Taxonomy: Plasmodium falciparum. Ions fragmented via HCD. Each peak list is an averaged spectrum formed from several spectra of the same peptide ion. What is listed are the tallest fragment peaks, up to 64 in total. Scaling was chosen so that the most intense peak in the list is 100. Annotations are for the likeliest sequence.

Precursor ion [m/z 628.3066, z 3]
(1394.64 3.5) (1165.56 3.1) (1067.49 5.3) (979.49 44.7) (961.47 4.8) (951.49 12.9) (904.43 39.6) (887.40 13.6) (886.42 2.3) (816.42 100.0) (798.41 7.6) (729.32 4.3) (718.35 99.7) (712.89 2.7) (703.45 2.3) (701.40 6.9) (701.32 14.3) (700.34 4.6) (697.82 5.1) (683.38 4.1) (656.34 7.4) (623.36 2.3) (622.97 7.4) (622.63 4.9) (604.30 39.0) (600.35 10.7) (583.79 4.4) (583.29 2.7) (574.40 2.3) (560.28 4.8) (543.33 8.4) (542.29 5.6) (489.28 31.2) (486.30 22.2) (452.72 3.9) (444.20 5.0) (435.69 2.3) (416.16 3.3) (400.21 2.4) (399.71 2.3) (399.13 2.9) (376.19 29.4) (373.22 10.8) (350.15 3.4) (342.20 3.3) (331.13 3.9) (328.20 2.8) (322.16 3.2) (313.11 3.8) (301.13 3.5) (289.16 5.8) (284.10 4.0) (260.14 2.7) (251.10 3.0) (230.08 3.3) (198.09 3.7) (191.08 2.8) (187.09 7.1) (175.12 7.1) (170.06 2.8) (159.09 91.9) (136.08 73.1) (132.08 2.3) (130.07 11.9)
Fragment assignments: 136.08 -> imm(Y) | 159.09 -> imm(W) | 175.12 -> y1 | 230.08 -> internal ND | 260.14 -> b1 | 289.16 -> y2 | 301.13 -> internal WN | 322.16 -> internal YW-28 | 331.13 -> internal GGTD | 350.15 -> internal YW | 373.22 -> b2 | 376.19 -> y3 | 416.16 -> internal WND | 444.20 -> y7-17^2 | 452.72 -> y7^2 | 486.30 -> b3 | 489.28 -> y4 | 543.33 -> b4 | 600.35 -> b5 | 604.30 -> y5 | 622.63 -> precursor-17^3 | 622.97 -> precursor-17^3 iso1 | 683.38 -> b6-18 | 700.34 -> y6-18 | 701.32 -> y6-17 | 701.40 -> b6 | 718.35 -> y6 | 798.41 -> b7-18 | 816.42 -> b7 | 886.42 -> y7-18 | 887.40 -> y7-17 | 904.43 -> y7 | 951.49 -> a8 | 961.47 -> b8-18 | 979.49 -> b8 | 1067.49 -> y8 | 1165.56 -> b9 | 1394.64 -> b11
Peptide call: (+144.10)-DIIGGTDYWNDLSNR [99%]
Molecular formula: C79[13C]3H123N22[15N]O28 | Theoretical neutral mass: 1881.8979 Da